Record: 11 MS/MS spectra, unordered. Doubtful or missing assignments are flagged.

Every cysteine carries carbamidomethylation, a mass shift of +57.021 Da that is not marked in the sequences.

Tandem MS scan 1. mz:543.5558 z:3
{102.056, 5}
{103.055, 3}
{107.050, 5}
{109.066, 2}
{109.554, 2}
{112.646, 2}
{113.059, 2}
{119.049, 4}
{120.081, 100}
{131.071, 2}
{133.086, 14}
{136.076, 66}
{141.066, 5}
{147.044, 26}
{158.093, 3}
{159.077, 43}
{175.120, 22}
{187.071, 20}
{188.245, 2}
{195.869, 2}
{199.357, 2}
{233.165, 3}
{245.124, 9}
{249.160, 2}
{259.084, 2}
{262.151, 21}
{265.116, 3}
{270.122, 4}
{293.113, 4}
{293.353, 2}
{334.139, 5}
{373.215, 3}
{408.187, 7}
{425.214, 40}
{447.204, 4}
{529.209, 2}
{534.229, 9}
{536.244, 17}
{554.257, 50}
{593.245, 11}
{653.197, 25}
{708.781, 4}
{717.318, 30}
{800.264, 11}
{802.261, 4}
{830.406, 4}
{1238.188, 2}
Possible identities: no peptide assigned

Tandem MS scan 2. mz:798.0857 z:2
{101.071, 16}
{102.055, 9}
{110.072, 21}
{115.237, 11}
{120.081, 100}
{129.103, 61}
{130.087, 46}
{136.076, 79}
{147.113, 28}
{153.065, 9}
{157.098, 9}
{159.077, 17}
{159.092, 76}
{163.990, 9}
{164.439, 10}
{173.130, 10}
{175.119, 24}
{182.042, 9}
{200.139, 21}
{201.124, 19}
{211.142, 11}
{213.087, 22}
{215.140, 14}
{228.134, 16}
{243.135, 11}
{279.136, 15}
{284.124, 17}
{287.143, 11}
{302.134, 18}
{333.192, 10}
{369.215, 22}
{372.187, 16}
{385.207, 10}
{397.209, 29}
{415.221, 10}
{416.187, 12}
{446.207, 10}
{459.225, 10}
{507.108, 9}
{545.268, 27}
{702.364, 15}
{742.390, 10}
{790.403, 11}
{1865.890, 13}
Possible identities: no reliable match

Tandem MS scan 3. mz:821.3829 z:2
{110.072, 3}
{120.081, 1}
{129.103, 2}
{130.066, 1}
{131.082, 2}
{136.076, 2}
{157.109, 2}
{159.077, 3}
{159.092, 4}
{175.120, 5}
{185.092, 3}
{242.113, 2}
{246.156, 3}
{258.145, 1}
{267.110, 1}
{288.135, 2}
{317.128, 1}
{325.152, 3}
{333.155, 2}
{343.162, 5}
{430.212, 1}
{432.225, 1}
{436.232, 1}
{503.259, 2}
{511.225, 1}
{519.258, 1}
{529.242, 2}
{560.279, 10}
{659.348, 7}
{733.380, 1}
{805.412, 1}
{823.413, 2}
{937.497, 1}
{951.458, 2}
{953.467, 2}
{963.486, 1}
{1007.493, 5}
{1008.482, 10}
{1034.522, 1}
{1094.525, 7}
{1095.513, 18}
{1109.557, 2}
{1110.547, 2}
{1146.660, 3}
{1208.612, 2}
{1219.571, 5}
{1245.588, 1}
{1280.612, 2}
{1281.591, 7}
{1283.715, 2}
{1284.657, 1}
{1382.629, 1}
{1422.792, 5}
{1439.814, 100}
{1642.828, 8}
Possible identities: unidentified

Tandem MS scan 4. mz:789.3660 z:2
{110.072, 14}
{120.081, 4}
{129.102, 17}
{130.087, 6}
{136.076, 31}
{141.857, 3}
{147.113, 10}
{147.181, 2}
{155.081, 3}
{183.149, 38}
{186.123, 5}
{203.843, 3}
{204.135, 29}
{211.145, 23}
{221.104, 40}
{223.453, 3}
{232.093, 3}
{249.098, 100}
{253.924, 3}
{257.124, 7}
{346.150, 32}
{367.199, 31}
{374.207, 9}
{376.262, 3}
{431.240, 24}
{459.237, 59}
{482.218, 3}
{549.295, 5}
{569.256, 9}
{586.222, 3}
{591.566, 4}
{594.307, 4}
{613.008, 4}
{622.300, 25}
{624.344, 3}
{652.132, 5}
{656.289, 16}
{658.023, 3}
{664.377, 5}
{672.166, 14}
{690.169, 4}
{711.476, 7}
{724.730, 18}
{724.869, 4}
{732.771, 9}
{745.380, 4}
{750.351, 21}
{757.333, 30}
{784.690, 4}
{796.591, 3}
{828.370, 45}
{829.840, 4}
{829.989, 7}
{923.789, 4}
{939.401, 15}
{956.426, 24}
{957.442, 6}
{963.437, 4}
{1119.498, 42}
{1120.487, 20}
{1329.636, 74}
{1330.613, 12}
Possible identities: unknown

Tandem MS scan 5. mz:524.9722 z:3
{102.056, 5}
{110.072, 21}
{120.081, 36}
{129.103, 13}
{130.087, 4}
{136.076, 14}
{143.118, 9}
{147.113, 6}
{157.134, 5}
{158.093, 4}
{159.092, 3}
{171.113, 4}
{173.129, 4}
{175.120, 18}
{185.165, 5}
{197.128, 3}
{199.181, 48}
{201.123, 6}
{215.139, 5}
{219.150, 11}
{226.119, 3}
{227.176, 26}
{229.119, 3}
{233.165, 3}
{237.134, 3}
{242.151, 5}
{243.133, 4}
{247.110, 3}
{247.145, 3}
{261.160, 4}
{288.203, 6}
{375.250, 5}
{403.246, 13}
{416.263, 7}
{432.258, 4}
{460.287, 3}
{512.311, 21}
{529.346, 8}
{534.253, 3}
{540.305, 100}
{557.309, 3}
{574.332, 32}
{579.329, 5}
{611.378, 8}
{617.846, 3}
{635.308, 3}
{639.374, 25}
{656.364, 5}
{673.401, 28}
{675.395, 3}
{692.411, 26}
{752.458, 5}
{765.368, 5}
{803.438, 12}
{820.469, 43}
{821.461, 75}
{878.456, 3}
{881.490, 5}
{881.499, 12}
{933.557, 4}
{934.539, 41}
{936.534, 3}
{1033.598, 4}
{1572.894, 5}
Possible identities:
#1 KGFLQVQLGWLQR (25%)
Peak identities:
{102.056, 5} <?>
{110.072, 21} <?>
{120.081, 36} <imm(F)>
{129.103, 13} <?>
{130.087, 4} <?>
{136.076, 14} <?>
{143.118, 9} <?>
{147.113, 6} <?>
{157.134, 5} <?>
{158.093, 4} <y1-NH3>
{159.092, 3} <imm(W)>
{171.113, 4} <?>
{173.129, 4} <?>
{175.120, 18} <y1>
{185.165, 5} <?>
{197.128, 3} <?>
{199.181, 48} <?>
{201.123, 6} <?>
{215.139, 5} <?>
{219.150, 11} <?>
{226.119, 3} <?>
{227.176, 26} <?>
{229.119, 3} <?>
{233.165, 3} <?>
{237.134, 3} <?>
{242.151, 5} <?>
{243.133, 4} <?>
{247.110, 3} <?>
{247.145, 3} <?>
{261.160, 4} <?>
{288.203, 6} <?>
{375.250, 5} <?>
{403.246, 13} <?>
{416.263, 7} <y3>
{432.258, 4} <?>
{460.287, 3} <?>
{512.311, 21} <?>
{529.346, 8} <?>
{534.253, 3} <?>
{540.305, 100} <?>
{557.309, 3} <b5-NH3>
{574.332, 32} <b5>
{579.329, 5} <b10++>
{611.378, 8} <?>
{617.846, 3} <?>
{635.308, 3} <?>
{639.374, 25} <?>
{656.364, 5} <?>
{673.401, 28} <b6>
{675.395, 3} <?>
{692.411, 26} <?>
{752.458, 5} <?>
{765.368, 5} <?>
{803.438, 12} <?>
{820.469, 43} <?>
{821.461, 75} <?>
{878.456, 3} <?>
{881.490, 5} <?>
{881.499, 12} <?>
{933.557, 4} <?>
{934.539, 41} <?>
{936.534, 3} <?>
{1033.598, 4} <?>
{1572.894, 5} <?>

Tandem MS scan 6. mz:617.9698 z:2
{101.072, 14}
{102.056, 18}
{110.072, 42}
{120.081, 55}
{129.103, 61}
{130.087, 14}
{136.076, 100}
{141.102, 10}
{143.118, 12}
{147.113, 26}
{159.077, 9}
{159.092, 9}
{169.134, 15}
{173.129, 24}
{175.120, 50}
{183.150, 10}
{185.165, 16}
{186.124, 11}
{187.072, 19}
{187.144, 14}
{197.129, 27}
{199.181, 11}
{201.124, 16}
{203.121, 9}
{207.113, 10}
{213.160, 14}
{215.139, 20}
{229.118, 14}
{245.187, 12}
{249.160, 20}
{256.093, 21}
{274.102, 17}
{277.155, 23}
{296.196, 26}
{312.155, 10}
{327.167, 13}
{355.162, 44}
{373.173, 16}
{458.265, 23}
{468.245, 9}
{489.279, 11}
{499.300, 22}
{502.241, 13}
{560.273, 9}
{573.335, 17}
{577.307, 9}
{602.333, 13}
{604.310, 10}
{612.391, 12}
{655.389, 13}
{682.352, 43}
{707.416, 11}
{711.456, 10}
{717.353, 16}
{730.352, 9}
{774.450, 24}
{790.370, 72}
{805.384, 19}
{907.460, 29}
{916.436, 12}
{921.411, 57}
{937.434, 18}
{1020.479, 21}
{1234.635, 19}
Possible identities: unidentified

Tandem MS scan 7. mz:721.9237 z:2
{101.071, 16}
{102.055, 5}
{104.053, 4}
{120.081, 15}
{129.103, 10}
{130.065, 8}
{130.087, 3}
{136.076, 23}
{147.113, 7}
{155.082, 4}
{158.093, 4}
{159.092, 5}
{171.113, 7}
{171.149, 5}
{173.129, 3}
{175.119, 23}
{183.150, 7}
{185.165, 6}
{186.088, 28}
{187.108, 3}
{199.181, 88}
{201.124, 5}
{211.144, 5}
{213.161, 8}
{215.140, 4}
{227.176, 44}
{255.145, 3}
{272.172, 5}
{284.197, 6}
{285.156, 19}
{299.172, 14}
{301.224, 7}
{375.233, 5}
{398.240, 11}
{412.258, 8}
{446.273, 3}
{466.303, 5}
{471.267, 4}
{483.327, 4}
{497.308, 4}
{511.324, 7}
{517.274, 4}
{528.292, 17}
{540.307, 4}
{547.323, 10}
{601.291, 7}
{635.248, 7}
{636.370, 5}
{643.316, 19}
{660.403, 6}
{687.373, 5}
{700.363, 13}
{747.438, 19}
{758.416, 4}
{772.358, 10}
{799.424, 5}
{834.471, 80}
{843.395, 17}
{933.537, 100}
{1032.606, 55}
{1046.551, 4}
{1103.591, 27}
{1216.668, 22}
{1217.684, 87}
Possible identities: unknown

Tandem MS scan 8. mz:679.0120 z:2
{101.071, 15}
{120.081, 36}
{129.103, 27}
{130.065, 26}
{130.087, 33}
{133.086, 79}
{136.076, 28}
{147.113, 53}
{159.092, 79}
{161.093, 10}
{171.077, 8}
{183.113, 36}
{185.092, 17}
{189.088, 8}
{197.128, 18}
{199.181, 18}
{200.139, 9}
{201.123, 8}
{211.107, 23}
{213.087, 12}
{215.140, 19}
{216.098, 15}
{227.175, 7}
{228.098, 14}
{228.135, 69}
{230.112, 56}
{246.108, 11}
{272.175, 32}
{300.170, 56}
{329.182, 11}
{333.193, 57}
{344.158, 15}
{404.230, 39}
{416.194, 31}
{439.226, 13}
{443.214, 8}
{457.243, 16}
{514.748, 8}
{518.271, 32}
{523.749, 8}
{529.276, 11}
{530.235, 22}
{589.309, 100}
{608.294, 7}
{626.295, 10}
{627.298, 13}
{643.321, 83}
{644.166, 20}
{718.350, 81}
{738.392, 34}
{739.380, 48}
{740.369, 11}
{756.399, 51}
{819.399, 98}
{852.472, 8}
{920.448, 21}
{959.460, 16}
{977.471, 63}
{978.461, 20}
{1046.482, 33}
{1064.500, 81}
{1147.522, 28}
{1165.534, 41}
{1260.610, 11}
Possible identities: no peptide assigned

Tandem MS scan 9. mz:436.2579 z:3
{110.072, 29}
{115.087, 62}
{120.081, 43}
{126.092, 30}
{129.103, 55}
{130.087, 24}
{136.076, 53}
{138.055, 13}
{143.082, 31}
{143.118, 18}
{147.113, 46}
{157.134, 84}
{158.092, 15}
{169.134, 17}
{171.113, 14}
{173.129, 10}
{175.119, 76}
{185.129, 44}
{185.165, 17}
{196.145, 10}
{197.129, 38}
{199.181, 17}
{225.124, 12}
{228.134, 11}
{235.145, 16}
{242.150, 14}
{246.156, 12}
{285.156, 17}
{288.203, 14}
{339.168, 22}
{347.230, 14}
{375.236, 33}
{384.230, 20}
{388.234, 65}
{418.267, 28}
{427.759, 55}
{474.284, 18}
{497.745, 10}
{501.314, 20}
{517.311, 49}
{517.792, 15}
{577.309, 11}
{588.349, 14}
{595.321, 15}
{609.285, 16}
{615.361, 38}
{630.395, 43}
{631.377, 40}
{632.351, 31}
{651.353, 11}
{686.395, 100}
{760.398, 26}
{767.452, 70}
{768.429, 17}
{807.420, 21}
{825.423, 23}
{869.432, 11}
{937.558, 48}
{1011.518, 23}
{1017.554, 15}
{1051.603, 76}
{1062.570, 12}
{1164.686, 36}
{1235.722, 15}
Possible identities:
#1 VAPLRHTGAGVTK (25%)
#2 AIASVPLFVAYR (15%)
Different peptides fit this precursor.
Peak identities for the first candidate:
{110.072, 29} <imm(H)>
{115.087, 62} <?>
{120.081, 43} <?>
{126.092, 30} <?>
{129.103, 55} <y1-H2O>
{130.087, 24} <y1-NH3>
{136.076, 53} <?>
{138.055, 13} <?>
{143.082, 31} <?>
{143.118, 18} <a2>
{147.113, 46} <y1>
{157.134, 84} <?>
{158.092, 15} <?>
{169.134, 17} <?>
{171.113, 14} <b2>
{173.129, 10} <?>
{175.119, 76} <?>
{185.129, 44} <?>
{185.165, 17} <?>
{196.145, 10} <?>
{197.129, 38} <?>
{199.181, 17} <?>
{225.124, 12} <?>
{228.134, 11} <?>
{235.145, 16} <?>
{242.150, 14} <?>
{246.156, 12} <?>
{285.156, 17} <?>
{288.203, 14} <?>
{339.168, 22} <?>
{347.230, 14} <y3>
{375.236, 33} <?>
{384.230, 20} <?>
{388.234, 65} <b7++>
{418.267, 28} <?>
{427.759, 55} <?>
{474.284, 18} <?>
{497.745, 10} <?>
{501.314, 20} <?>
{517.311, 49} <?>
{517.792, 15} <?>
{577.309, 11} <?>
{588.349, 14} <?>
{595.321, 15} <?>
{609.285, 16} <?>
{615.361, 38} <?>
{630.395, 43} <?>
{631.377, 40} <?>
{632.351, 31} <?>
{651.353, 11} <?>
{686.395, 100} <?>
{760.398, 26} <?>
{767.452, 70} <?>
{768.429, 17} <?>
{807.420, 21} <?>
{825.423, 23} <?>
{869.432, 11} <?>
{937.558, 48} <?>
{1011.518, 23} <?>
{1017.554, 15} <?>
{1051.603, 76} <?>
{1062.570, 12} <?>
{1164.686, 36} <?>
{1235.722, 15} <?>

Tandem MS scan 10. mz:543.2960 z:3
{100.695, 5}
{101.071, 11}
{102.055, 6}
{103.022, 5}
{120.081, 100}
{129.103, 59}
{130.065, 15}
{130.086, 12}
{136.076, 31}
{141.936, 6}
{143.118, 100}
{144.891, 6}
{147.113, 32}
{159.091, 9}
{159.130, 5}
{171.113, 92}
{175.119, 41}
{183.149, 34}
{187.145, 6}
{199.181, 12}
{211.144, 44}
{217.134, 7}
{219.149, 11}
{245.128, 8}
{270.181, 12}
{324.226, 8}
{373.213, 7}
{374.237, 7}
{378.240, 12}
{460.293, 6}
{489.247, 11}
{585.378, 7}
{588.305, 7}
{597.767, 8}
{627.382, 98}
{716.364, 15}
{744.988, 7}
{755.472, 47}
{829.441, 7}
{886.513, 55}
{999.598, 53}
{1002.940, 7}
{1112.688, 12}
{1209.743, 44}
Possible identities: no reliable match

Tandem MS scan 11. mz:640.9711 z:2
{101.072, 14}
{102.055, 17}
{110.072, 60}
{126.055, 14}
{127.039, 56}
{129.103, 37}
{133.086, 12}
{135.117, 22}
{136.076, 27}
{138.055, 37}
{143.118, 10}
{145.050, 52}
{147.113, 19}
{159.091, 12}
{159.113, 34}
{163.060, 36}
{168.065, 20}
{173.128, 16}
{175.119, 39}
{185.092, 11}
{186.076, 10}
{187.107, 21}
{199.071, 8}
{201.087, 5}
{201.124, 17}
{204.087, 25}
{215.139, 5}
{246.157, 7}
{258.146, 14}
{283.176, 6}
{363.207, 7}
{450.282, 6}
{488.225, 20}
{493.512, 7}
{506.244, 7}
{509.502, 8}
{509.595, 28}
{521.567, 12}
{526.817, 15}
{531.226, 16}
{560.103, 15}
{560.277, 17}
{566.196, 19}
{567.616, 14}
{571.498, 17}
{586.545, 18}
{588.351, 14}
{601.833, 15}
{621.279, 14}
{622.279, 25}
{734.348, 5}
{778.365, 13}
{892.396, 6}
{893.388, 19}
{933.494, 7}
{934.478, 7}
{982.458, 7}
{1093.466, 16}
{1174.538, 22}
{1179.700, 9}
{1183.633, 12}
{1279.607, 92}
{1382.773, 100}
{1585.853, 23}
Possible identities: unknown

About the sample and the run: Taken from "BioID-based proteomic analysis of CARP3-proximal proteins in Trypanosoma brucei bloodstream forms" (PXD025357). The sample was sourced from Trypanosoma brucei. Digestion: trypsin. The spectra were recorded on Q Exactive. Processing: isotope clusters collapsed and converted to charge 1; other peaks left as measured.